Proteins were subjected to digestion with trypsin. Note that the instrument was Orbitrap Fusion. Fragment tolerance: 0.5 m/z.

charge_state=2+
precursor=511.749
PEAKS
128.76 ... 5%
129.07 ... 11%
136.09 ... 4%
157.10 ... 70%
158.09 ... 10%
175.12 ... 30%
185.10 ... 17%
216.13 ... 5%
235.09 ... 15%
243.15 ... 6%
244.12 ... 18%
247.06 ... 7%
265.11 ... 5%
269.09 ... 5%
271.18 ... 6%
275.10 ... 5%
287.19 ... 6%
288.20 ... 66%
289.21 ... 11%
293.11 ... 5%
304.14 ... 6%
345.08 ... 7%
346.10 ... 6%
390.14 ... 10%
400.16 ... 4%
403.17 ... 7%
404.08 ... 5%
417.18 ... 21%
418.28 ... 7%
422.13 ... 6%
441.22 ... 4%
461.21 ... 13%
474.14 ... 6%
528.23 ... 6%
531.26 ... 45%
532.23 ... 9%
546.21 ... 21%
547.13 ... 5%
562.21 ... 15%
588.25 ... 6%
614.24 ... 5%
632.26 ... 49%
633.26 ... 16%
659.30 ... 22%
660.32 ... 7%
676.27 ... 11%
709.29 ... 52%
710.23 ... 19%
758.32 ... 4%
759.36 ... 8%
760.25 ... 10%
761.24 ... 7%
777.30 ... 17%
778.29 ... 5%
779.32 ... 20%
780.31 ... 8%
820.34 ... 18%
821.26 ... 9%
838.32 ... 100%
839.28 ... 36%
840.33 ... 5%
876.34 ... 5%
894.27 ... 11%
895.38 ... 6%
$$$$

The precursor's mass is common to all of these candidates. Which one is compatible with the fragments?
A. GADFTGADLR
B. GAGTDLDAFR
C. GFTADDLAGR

A fits best. b and y ion matches: 11 for A, 4 for B and 2 for C.

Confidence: 0.99
Peak annotations:
b2: 129.07
y1-H2O: 157.10
y1: 175.12
a3: 216.13
b3: 244.12
y2-NH3: 271.18
y2: 288.20
y7++: 390.14
y3: 403.17
y5: 531.26
y5 iso1: 532.23
y6-H2O: 614.24
y6: 632.26
y6 iso1: 633.26
y7: 779.32
y7 iso1: 780.31
a9: 820.34
y8-H2O: 876.34
y8: 894.27
y8 iso1: 895.38